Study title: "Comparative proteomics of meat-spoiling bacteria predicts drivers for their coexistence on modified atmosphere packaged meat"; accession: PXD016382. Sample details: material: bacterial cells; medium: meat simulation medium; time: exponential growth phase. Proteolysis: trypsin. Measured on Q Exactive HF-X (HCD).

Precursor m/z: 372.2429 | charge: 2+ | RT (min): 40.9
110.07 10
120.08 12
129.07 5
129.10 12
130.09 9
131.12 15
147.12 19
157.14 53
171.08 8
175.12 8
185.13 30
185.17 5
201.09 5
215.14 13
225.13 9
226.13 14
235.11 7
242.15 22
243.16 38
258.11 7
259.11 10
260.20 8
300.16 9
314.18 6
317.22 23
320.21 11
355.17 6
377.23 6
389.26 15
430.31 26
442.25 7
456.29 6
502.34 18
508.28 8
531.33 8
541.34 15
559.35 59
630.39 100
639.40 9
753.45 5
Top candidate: LAELGLK [99%]
Theoretical neutral mass: 742.4589 Da | Error: +16.6 ppm | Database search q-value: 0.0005 | Precursor neutral mass: 742.471 Da | Stretches of unproven order: none
Fragment assignments: 129.10 is y1-H2O+ | 130.09 is y1-NH3+ | 147.12 is y1+ | 157.14 is a2+ | 185.13 is b2+ | 201.09 is int(AE) | 260.20 is y2+ | 300.16 is int(ELG) | 314.18 is b3+ | 317.22 is y3+ | 430.31 is y4+ | 541.34 is y5-H2O+ | 559.35 is y5+ | 630.39 is y6+
Probably co-isolated: TDFNHLITR, charge 3, m/z 372.87; its peaks: 175.12 is y1+ | 389.26 is y3+ | 502.34 is y4+ | 639.40 is y5+ | 753.45 is y6+